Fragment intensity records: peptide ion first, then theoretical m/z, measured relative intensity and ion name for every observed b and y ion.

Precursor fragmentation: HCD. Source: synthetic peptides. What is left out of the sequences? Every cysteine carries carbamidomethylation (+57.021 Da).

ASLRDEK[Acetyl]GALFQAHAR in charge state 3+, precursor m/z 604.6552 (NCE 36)
729.38, 1000 "y6"; 970.50, 850 "b9"; 582.31, 640 "y5"; 454.25, 480 "y4"; 899.46, 460 "b8"; 842.46, 440 "y7"; 1083.58, 270 "b10"; 383.21, 230 "y3"; 175.12, 190 "y1"; 450.23, 180 "b8^2+"
246.16, 120 "y2"; 672.33, 120 "b6"; 365.19, 90 "y6^2+"; 827.44, 80 "y14^2+"; 421.72, 70 "b7^2+"; 485.75, 70 "b9^2+"; 543.29, 70 "b5"; 870.96, 70 "y15^2+"; 913.50, 60 "y8"; 770.90, 50 "y13^2+"
192.11, 40 "y3^2+"; 159.08, 30 "b2"; 428.26, 30 "b4"; 1230.65, 30 "b11"; 227.63, 20 "y4^2+"; 715.38, 20 "b13^2+"

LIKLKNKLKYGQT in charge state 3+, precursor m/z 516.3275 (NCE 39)
120.07, 1000 "y1"; 660.90, 410 "y11^2+"; 596.30, 380 "y5"; 227.18, 310 "b2"; 709.39, 240 "y6"; 355.27, 220 "b3"; 468.35, 180 "b4"; 540.31, 160 "y9^2+"; 596.86, 150 "y10^2+"; 951.53, 140 "y8"
837.48, 130 "y7"; 248.12, 120 "y2"; 717.45, 120 "y12^2+"; 1079.62, 110 "y9"; 468.21, 80 "y4"; 1192.70, 60 "y10"; 305.15, 50 "y3"; 419.80, 50 "b7^2+"; 476.27, 30 "y8^2+"; 650.43, 30 "b11^2+"
419.25, 20 "y7^2+"; 714.46, 20 "b12^2+"; 540.39, 10 "b9^2+"; 951.67, 10 "b8"

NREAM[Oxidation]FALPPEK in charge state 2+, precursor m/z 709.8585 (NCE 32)
470.26, 1000 "y4"; 949.46, 690 "b8"; 373.21, 210 "y3"; 836.37, 160 "b7"; 147.11, 100 "y1"; 418.69, 80 "b7^2+"; 765.33, 50 "b6"; 383.17, 40 "b6^2+"; 1272.60, 40 "b11"; 276.16, 30 "y2"
583.34, 30 "y5"

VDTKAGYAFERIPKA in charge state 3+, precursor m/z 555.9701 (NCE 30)
611.83, 1000 "y11^2+"; 726.40, 690 "y13^2+"; 676.35, 620 "b12^2+"; 783.92, 580 "y14^2+"; 215.10, 480 "b2"; 675.88, 430 "y12^2+"; 576.31, 400 "y10^2+"; 315.20, 300 "y3"; 619.81, 250 "b11^2+"; 860.50, 230 "y7"
713.43, 210 "y6"; 806.40, 150 "b8"; 547.80, 120 "y9^2+"; 931.54, 120 "y8"; 218.15, 110 "y2"; 735.37, 100 "b7"; 1222.66, 100 "y11"; 430.75, 90 "y7^2+"; 466.27, 80 "y8^2+"; 515.28, 80 "b5"
584.39, 80 "y5"; 1151.62, 80 "y10"; 788.93, 70 "b14^2+"; 316.15, 60 "b3"; 403.71, 60 "b8^2+"; 724.88, 60 "b13^2+"; 572.30, 50 "b6"

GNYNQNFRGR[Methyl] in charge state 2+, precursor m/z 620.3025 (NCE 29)
246.16, 1000 "y2"; 172.07, 890 "b2"; 534.77, 850 "y8^2+"; 1051.47, 700 "b9"; 189.13, 630 "y1"; 994.45, 480 "b8"; 335.14, 460 "b3"; 453.24, 400 "y7^2+"; 396.22, 320 "y6^2+"; 577.24, 280 "b5"
591.79, 220 "y9^2+"; 449.18, 200 "b4"; 549.33, 190 "y4"; 905.47, 160 "y7"; 663.37, 120 "y5"; 791.43, 100 "y6"; 332.19, 90 "y5^2+"; 691.28, 80 "b6"; 402.26, 70 "y3"

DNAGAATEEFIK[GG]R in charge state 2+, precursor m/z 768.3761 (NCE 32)
1107.58, 1000 "y8"; 1036.54, 980 "y7"; 230.08, 590 "b2"; 1235.64, 560 "y10"; 935.49, 500 "y6"; 806.45, 380 "y5"; 677.41, 300 "y4"; 1178.62, 290 "y9"; 358.14, 220 "b4"; 301.11, 190 "b3"
417.26, 190 "y2"; 175.12, 170 "y1"; 429.17, 140 "b5"; 530.34, 140 "y3"; 1306.68, 110 "y11"; 500.21, 60 "b6"; 518.77, 30 "y7^2+"; 653.84, 30 "y11^2+"; 554.29, 20 "y8^2+"; 601.26, 20 "b7"
618.32, 20 "y10^2+"; 859.34, 10 "b9"

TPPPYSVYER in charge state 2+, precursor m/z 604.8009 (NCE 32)
1010.49, 1000 "y8"; 505.75, 930 "y8^2+"; 913.44, 470 "y7"; 554.28, 270 "y9^2+"; 199.11, 240 "b2"; 457.22, 200 "y7^2+"; 653.33, 100 "y5"; 816.39, 100 "y6"; 175.12, 50 "y1"; 296.16, 50 "b3"
467.22, 20 "y3"; 566.29, 20 "y4"

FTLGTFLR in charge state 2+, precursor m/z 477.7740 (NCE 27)
706.42, 1000 "y6"; 593.34, 710 "y5"; 249.12, 330 "b2"; 807.47, 210 "y7"; 536.32, 100 "y4"; 435.27, 60 "y3"; 175.12, 40 "y1"; 353.72, 30 "y6^2+"; 288.20, 20 "y2"; 404.24, 10 "y7^2+"
419.23, 10 "b4"

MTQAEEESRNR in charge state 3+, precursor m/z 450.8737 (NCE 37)
175.12, 1000 "y1"; 495.73, 965 "y8^2+"; 610.29, 859 "y10^2+"; 559.76, 376 "y9^2+"; 266.65, 353 "y4^2+"; 395.69, 318 "y6^2+"; 460.22, 318 "y7^2+"; 331.17, 200 "y5^2+"; 233.10, 153 "b2"; 289.16, 129 "y2"

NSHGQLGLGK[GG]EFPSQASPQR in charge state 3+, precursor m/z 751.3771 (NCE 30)
870.44, 1000 "y8"; 435.73, 270 "y8^2+"; 1017.51, 210 "y9"; 773.39, 180 "y7"; 807.41, 180 "b8"; 637.31, 140 "b6"; 558.30, 130 "y5"; 1146.55, 130 "y10"; 400.23, 110 "y3"; 487.26, 110 "y4"
509.26, 110 "y9^2+"; 524.22, 100 "b5"; 686.36, 100 "y6"; 694.33, 100 "b7"; 864.43, 100 "b9"; 808.41, 90 "y14^2+"; 691.84, 80 "b12^2+"; 618.31, 70 "b11^2+"; 339.14, 50 "b3"; 175.12, 40 "y1"
553.79, 40 "b10^2+"; 723.36, 40 "y12^2+"; 1235.61, 40 "b11"; 1382.68, 40 "b12"; 396.16, 30 "b4"; 957.50, 30 "y17^2+"; 1106.57, 30 "b10"; 694.85, 20 "y11^2+"; 740.37, 20 "b13^2+"; 864.96, 20 "y15^2+"
883.43, 20 "b16^2+"; 783.89, 10 "b14^2+"; 1026.02, 10 "y18^2+"; 1445.71, 10 "y12"